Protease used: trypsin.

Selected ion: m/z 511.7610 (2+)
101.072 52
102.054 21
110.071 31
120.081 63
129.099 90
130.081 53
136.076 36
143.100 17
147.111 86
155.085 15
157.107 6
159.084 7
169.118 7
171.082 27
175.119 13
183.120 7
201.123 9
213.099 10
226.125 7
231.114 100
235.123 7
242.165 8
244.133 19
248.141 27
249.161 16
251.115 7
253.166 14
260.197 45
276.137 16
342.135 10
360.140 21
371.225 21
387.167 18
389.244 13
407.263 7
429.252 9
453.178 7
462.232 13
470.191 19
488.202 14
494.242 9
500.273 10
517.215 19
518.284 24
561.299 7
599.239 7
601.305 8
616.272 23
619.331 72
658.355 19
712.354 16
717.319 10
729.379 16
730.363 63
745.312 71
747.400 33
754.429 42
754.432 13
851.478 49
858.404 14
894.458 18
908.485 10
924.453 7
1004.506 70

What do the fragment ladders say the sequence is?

A precursor at m/z 511.7610 with charge 2+ means a neutral mass of 1021.507 Da.

y-ion series, C-terminus onward, starting at 19.018 (water plus a proton):
y1 147.111: +128.093 = K
y2 260.197: +113.086 = L/I
y3 389.244: +129.047 = E
y4 518.284: +129.040 = E
y5 619.331: +101.047 = T
y6 747.400: +128.069 = Q
y7 894.458: +147.058 = F
Subtract the last y ion from the whole peptide (MH+): 128.06 = Q

Peptide matched to the spectrum: QFQTEEIK, computed mass 1021.508 Da. The masses do not tell L from I, so that choice is not read from the ladders.

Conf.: 0.99
Peak annotations: y(1) (147.111) | y(2) (260.197) | y(3) (389.244) | y(4) (518.284) | y(5) (619.331) | y(6) (747.400) | y(7) (894.458) | b(2) (276.137) | y(3)-H2O (371.225) | y(4)-H2O (500.273) | y(6)-H2O (729.379) | y(6)-NH3 (730.363) | b(3)-NH3 (387.167) | b(5)-H2O (616.272) | b(6)-H2O (745.312) | b(7)-H2O (858.404) | a(1) (101.072) | a(2) (248.141) | internal TEE (360.140) | internal QTEE (488.202) | immonium E (102.054) | immonium F (120.081)